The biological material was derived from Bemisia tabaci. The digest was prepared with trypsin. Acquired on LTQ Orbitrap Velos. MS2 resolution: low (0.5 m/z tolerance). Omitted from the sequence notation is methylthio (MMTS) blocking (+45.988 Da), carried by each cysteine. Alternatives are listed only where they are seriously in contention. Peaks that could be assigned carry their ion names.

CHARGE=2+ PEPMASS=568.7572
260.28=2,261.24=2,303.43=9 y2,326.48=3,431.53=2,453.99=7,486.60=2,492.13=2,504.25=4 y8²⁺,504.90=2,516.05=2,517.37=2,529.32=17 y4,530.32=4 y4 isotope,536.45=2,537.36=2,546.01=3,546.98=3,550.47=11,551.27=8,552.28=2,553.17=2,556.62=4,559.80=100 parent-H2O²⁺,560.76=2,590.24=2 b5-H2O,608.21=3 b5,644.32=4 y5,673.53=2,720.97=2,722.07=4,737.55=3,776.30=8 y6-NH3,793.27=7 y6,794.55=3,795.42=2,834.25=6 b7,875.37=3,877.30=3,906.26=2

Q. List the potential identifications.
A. ETLCDPEKR
Confidence in the match: 0.99
Not ruled out: none in contention

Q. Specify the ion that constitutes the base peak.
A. mz=559.80; ion=parent-H2O²⁺; description=the whole peptide after loss of water

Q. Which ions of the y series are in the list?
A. y2, y4, y5, y6 and y8.

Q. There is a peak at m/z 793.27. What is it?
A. Assignment for m/z 793.27: y6, i.e. the last 6 residues (CDPEKR), charge 1+.